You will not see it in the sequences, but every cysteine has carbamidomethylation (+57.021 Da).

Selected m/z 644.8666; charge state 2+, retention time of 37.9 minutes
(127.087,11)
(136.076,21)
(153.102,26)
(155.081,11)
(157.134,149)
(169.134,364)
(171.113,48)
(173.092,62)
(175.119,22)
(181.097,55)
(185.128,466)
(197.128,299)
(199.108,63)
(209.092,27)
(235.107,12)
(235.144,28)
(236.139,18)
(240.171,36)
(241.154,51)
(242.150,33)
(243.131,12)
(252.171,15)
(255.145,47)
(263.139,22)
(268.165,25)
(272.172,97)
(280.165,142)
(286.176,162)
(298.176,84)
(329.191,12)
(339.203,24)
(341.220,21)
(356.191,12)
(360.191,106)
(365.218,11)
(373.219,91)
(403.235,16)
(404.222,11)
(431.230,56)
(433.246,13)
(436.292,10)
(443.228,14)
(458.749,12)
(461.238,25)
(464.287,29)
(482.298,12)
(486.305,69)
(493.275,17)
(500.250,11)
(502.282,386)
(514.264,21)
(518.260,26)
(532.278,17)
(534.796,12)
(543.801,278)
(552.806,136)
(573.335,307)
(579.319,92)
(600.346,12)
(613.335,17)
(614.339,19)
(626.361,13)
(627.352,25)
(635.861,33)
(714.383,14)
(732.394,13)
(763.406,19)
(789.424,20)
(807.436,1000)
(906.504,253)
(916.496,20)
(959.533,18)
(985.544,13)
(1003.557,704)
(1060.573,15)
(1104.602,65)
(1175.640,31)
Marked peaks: y7+ at 807.436, y9+ at 1003.557, b2+ at 185.128, y9++ at 502.282, internal-PV-CO at 169.134, y5+ at 573.335, internal-PV at 197.128, y10-H2O++ at 543.801, y8+ at 906.504, b3+ at 286.176, a2+ at 157.134, internal-TPV-H2O at 280.165, y10++ at 552.806, internal-PVY at 360.191, y2+ at 272.172, y11-H2O++ at 579.319, y3+ at 373.219, internal-TPV at 298.176, y4+ at 486.305, y10+ at 1104.602, internal-TP at 199.108, internal-AT at 173.092, internal-PVYA at 431.230, internal-TP-H2O at 181.097, internal-TP-CO at 171.113, y2-NH3+ at 255.145, prec-H2O++ at 635.861, y11+ at 1175.640, b5-H2O+ at 464.287, internal-VY-CO at 235.144, internal-PVYAS at 518.260, b6-H2O+ at 627.352, internal-TPVY at 461.238, b3-H2O+ at 268.165, y1+ at 175.119, internal-VY at 263.139, Imm-Y at 136.076, y7-H2O+ at 789.424, y9-H2O++ at 493.275, y6-H2O+ at 626.361, y9-H2O+ at 985.544, internal-YA at 235.107, y3-NH3+ at 356.191, b5+ at 482.298, b4-H2O+ at 365.218, y7++ at 404.222, internal-AT-H2O at 155.081
Putative peptide: LATPVYASLTPR [0.99]
Monoisotopic mass: 1287.7187 Da
Error: -0.0 ppm

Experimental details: Fragmentation = HCD. The sample consists of synthetic peptides.